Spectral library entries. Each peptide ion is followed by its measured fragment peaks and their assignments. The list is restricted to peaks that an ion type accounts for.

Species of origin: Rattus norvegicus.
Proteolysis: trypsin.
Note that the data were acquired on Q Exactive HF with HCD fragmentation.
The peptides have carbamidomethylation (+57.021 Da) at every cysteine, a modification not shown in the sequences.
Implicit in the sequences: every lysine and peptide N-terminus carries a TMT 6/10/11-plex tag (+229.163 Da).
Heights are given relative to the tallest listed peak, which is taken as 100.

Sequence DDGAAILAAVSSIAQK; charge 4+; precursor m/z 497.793
143.082: 6 "int AA";
143.118: 6 "int AV-CO";
157.134: 7 "int AI-CO";
171.113: 6 "int AV";
173.129: 14 "int SI-CO";
185.129: 14 "int AI";
199.181: 11 "int IL-CO";
201.124: 7 "int SI";
227.176: 7 "int IL";
230.170: 16 "intact tag";
242.150: 7 "int AAV";
256.166: 12 "int AAI";
376.276: 68 "y1";
432.231: 10 "a2";
487.313: 15 "y2-NH3";
504.335: 61 "y2";
517.244: 5 "b3";
558.350: 7 "y3-NH3";
575.373: 70 "y3";
588.279: 24 "b4";
631.324: 6 "a5";
659.315: 100 "b5";
688.457: 9 "y4";
744.411: 6 "a6";
772.406: 71 "b6";
775.494: 7 "y5";
862.524: 16 "y6";
885.490: 7 "b7"
Estimated confidence: 0.99

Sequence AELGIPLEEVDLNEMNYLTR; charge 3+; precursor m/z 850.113
175.119: 28 "y1";
259.142: 5 "y2-NH3";
276.167: 23 "y2";
389.252: 6 "y3";
600.356: 29 "b4";
666.354: 8 "y5";
685.449: 10 "a5";
713.441: 100 "b5";
780.365: 42 "y6-NH3";
797.403: 14 "y6";
923.579: 9 "b7";
926.439: 11 "y7";
1040.480: 19 "y8";
1052.627: 6 "b8";
1153.583: 8 "y9";
1181.664: 7 "b9";
1268.599: 17 "y10"
Estimated confidence: 0.99

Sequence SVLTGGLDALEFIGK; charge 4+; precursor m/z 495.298
102.056: 15 "Imm-E";
120.081: 59 "Imm-F";
157.134: 4 "int AL-CO";
171.114: 3 "int GL";
185.130: 3 "int AL";
197.130: 11 "int LT-H2O";
215.139: 15 "int LT";
225.123: 9 "int LE-H2O";
230.171: 15 "intact tag";
243.135: 9 "int LE";
273.694: 4 "y3++";
317.202: 6 "b1";
343.161: 5 "int GGLD";
376.277: 51 "y1";
388.278: 5 "a2";
416.272: 27 "b2";
433.299: 100 "y2";
529.356: 23 "b3";
546.386: 23 "y3";
630.404: 11 "b4";
687.417: 5 "b5";
693.448: 13 "y4";
744.450: 21 "b6";
822.497: 4 "y5";
972.554: 6 "b8";
1043.596: 9 "b9"
Estimated confidence: 0.99